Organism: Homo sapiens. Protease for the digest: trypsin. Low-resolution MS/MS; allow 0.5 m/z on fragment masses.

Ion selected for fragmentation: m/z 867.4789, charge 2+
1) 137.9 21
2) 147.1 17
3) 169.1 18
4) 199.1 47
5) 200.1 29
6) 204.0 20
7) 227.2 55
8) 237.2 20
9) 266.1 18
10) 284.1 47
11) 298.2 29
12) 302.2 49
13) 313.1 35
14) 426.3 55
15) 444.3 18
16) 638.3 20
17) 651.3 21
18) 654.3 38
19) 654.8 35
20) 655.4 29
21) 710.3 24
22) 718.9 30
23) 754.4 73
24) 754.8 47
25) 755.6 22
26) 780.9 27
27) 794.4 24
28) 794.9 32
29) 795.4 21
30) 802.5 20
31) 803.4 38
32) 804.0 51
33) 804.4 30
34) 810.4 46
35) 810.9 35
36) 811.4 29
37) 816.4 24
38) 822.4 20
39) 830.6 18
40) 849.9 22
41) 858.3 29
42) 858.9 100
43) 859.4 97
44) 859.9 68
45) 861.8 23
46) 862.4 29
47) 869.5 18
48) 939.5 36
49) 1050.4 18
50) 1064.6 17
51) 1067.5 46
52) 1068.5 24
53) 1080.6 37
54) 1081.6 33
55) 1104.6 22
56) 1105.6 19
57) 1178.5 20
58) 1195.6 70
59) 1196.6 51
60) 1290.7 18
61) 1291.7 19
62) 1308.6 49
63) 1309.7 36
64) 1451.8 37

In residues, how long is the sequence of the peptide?
Peptide length = 14 residues.

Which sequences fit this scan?
LLAQIQQERPLC[+57.0215]HK
Chance of being right: 99%
Could also be: none

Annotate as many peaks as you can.
ion	m/z
y1	147.1
y2	284.1
y3	444.3
y5	654.3
y6	810.4
y7	939.5
y8	1067.5
y9	1195.6
y10	1308.6
y10 2+	654.8
y11 2+	718.9
y12 2+	754.4
y13 2+	810.9
b2	227.2
b3	298.2
b4	426.3
b9	1080.6
b11	1290.7
b13 2+	794.4
y2-H2O	266.1
y8-NH3	1050.4
y9-NH3	1178.5
y10-NH3	1291.7
a2	199.1
parent-H2O 2+	858.9
parent-NH3 2+	859.4
y8 iso1	1068.5
y9 iso1	1196.6
y10 iso1	1309.7